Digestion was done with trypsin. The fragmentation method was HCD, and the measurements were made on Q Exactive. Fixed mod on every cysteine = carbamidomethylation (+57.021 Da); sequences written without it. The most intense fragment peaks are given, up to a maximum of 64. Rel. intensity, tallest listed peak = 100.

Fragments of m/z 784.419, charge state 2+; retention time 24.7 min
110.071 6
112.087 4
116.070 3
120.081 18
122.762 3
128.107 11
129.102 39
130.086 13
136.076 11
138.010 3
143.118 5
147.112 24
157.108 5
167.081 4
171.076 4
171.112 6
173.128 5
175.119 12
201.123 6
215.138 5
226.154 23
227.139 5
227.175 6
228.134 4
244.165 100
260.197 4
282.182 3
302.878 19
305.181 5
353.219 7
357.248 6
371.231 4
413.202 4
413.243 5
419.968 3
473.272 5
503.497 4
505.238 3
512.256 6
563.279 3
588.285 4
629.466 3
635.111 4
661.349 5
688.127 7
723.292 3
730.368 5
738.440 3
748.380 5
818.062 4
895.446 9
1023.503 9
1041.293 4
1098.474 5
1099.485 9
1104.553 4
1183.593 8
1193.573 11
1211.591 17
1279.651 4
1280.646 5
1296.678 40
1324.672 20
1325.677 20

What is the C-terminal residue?
K (lysine).

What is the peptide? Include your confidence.
RPMLYSFQTSLPK
Assignment confidence: high
Alternative assignments: none in contention

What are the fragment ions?
112.087: immonium R-NH3; 120.081: immonium F; 129.102: y1-H2O; 130.086: y1-NH3; 136.076: immonium Y; 147.112: y1; 173.128: int. SL-CO; 201.123: int. SL; 226.154: y2-H2O; 227.139: y2-NH3; 244.165: y2; 357.248: y3; 512.256: b8^2; 661.349: b5; 730.368: b6-H2O; 748.380: b6; 895.446: b7; 1023.503: b8; 1183.593: a10; 1193.573: b10-H2O; 1211.591: b10; 1296.678: y11-H2O; 1324.672: b11; 1325.677: b11 M+1

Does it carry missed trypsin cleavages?
No missed sites.